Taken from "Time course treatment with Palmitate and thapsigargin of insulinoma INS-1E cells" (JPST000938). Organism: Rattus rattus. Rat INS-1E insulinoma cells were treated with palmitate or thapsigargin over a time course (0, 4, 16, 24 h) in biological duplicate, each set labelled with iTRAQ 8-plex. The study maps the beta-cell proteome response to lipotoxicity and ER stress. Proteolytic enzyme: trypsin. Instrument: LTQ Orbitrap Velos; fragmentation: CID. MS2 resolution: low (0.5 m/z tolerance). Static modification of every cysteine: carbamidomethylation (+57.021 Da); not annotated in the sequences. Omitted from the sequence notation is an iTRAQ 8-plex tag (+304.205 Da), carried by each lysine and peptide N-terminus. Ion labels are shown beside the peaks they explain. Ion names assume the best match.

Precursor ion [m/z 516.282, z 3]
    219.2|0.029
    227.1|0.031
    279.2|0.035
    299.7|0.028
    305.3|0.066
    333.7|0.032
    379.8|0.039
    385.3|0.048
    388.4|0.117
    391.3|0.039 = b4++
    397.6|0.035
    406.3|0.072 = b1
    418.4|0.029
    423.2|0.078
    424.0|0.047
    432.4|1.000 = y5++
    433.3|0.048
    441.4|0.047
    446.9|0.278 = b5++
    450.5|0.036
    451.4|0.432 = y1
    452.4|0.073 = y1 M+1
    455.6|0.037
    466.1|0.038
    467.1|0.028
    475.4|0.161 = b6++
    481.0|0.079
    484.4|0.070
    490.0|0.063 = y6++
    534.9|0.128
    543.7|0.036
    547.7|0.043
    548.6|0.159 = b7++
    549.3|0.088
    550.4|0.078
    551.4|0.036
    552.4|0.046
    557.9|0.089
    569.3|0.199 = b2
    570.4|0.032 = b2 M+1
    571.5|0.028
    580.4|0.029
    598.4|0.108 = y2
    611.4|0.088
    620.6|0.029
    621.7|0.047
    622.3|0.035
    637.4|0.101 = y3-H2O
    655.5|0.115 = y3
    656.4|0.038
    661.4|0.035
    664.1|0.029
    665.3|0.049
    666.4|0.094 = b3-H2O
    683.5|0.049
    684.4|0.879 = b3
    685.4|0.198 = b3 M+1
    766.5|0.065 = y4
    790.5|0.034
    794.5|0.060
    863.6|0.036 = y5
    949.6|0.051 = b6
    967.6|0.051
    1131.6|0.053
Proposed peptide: TYDPE(-h2o)GFK (85%); else another sequence or form (15%)
PTMs: dehydration on E5; Elemental formula: C58[13C]14H107N15[15N]2O20; Calculated mass: 1545.8289 Da; Matched intensity: 65%; Measured neutral mass: 1545.824 Da; Order taken from the database: none